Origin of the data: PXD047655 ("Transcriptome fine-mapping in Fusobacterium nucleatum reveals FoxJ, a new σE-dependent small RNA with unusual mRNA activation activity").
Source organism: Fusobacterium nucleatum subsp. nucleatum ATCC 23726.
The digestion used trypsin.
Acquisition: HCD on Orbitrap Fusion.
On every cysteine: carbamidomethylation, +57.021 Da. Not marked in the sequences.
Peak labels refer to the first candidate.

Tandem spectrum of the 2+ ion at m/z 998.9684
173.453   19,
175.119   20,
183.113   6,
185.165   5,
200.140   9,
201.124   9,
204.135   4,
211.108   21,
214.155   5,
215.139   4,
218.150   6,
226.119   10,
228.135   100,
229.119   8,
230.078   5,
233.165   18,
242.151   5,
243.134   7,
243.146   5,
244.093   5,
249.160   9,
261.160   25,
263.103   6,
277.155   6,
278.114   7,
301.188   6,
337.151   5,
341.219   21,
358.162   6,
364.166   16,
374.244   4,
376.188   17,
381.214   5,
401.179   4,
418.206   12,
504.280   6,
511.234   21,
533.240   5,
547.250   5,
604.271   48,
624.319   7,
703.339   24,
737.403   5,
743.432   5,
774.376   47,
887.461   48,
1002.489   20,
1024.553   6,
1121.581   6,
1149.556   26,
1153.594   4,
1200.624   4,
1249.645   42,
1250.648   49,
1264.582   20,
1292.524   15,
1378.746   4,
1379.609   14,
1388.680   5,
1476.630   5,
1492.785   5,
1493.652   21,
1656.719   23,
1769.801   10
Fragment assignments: y1 (175.119); a2 (200.140); internal DI-CO (201.124); b2-NH3 (211.108); internal QI-CO (214.155); b2 (228.135); internal DI (229.119); internal ND (230.078); internal QI (242.151); internal EN (244.093); internal IY-CO (249.160); internal DF (263.103); internal IY (277.155); internal YN (278.114); b3 (341.219); internal FDI (376.188); y3-NH3 (401.179); y3 (418.206); b4 (504.280); y4 (547.250); y5 (604.271); y6 (703.339); y7 (774.376); y8 (887.461); y9 (1002.489); y10 (1149.556); y11 (1264.582); y12 (1379.609); y13-NH3 (1476.630); y13 (1493.652); y14 (1656.719); y15 (1769.801)
Call: VQIYNDDFDIAVGENER (confident)
Modified residues: none | Monoisotopic mass: 1995.9174 Da | Cleavages seen: 14 of 16 | Source protein: SpoIID/LytB domain protein (HMPREF0397_1364, D5RDS9) | Organism: Fusobacterium nucleatum | Measured neutral mass: 1995.922 Da